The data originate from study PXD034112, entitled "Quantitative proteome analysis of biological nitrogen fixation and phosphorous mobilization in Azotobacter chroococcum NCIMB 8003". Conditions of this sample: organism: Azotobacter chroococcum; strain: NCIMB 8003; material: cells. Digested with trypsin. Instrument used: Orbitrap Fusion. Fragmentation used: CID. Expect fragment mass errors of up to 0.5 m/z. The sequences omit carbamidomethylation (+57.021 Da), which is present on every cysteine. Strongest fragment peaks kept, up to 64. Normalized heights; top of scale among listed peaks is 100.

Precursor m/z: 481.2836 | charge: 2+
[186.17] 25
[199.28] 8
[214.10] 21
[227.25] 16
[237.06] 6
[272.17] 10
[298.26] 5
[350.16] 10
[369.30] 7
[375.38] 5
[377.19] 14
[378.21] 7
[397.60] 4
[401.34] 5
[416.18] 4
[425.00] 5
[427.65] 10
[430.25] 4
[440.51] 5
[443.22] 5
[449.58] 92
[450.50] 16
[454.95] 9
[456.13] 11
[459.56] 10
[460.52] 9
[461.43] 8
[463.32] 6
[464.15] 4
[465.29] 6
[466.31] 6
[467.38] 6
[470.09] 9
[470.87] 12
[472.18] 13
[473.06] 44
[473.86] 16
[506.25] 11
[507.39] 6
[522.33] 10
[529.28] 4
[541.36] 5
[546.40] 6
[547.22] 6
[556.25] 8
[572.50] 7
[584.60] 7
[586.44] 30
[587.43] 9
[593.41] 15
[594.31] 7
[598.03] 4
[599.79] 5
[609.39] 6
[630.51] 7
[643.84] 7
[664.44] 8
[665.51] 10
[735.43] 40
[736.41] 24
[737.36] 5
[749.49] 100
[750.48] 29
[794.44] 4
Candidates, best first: {"LLAASPSFR": "very strong"}
Mods: none; Molecular formula: C44H72N12O12; Explained intensity: 20%; Bond coverage: 4 of 8; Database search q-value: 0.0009; Precursor neutral mass: 960.553 Da; Order not fixed by the main ion series: P6-R9
Matched peaks:
199.28  a2
227.25  b2
298.26  b3
369.30  b4
456.13  b5
472.18  precursor-H2O++
506.25  y4
593.41  y5
594.31  y5 13C
664.44  y6
735.43  y7
736.41  y7 13C